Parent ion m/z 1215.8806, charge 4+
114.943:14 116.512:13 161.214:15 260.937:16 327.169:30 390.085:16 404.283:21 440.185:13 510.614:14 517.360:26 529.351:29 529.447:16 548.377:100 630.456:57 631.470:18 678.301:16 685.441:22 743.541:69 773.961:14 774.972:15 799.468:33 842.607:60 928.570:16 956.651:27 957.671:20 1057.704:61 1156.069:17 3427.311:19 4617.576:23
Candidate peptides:
#1 (+304.21)-VIILVNTPTQYSIMIQNVDVYDEGPYTC(+57.02)SVQTDNHPK(+304.21) [90%]
PTMs: a TMTpro tag on the N-terminus, carbamidomethylation on C28 and a TMTpro tag on K37
Molecular formula: C203[13C]14H341N49[15N]4O68S2
Calculated mass: 4859.4647 Da
Explained intensity: 62%
Bonds covered: 10 of 36
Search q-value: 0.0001
Protein: Opioid binding protein/cell adhesion molecule-like (Opcml, G5E8G3)
Species: Mus musculus
Neutral mass: 4859.493 Da
Residues the ladder does not order: P8-D33, P36-K37
Peak labels: y2+ (548.377), b4+ (743.541), b7+ (1057.704), b5+ (842.607), b3+ (630.456), y4+ (799.468), internal PTQ (327.169), b6+ (956.651), b2+ (517.360), y3+ (685.441), b1+ (404.283)

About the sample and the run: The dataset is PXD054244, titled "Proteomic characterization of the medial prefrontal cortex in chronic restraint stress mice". Species of origin: Mus musculus. The sample: material: medial prefrontal cortex. The protease used was trypsin. Instrument = Orbitrap Fusion Lumos.